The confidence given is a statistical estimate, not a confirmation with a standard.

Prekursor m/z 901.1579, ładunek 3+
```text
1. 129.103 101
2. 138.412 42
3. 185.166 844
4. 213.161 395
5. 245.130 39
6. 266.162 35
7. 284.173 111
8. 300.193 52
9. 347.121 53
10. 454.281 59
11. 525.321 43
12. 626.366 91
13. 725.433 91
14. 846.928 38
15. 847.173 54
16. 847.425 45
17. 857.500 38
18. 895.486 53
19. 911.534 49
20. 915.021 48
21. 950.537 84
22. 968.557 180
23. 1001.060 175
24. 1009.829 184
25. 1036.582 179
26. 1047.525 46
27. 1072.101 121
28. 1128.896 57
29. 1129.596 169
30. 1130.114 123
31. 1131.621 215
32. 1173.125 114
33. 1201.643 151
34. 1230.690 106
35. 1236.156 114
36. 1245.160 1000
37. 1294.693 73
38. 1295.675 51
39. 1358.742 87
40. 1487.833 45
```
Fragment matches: 284.173: y_2 +HK, 454.281: y_4 +GI, 525.321: y_5 +A, 626.366: y_6 +T, 725.433: y_7 +V, 911.534: y_9 +SV, 968.557: y_10 +G, 1131.621: y_11 +Y, 1230.690: y_12 +V, 1487.833: y_14 +EK, 857.500: y_16++ +LL, 915.021: y_17++ +D, 950.537: y_18++ +A, 1001.060: y_19++ +T, 1036.582: y_20++ +A, 1072.101: y_21++ +A, 1129.596: y_22++ +D, 1173.125: y_23++ +S, 1201.643: y_24++ +G, 1245.160: y_25++ +S, 1294.693: y_26++ +V, 213.161: b_2 +IV, 300.193: b_3 +S, 129.103: y_1-H2O, 266.162: y_2-H2O, 1236.156: y_25-H2O++, 185.166: a_2, 895.486: p-NH3+++, 347.121: internal-SGSD
Peptide: IVSGSDAATADLLEKVYGSVVTAGIHK
Probability: 99%
Intensity explained: 86%
Bond coverage: 21 of 26
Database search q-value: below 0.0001
From protein: UDP-glucose/GDP-mannose dehydrogenase family protein (DVU_3176, Q725J7)

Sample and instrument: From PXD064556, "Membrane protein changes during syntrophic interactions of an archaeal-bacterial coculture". The study's record names Nitratidesulfovibrio vulgaris str. Hildenborough and Methanococcus maripaludis S2. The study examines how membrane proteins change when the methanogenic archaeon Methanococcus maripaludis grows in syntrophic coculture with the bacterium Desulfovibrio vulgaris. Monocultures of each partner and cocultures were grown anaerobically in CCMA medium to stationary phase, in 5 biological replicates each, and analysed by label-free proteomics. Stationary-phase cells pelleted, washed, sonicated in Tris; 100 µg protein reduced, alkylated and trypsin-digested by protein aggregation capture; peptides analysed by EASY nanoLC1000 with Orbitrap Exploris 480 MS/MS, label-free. The sample: material: whole cells; medium: CCMA medium, anaerobic, 37 °C; time: stationary phase. Digestion of the proteins employed trypsin. MS/MS on Orbitrap Exploris 480, fragmentation by HCD.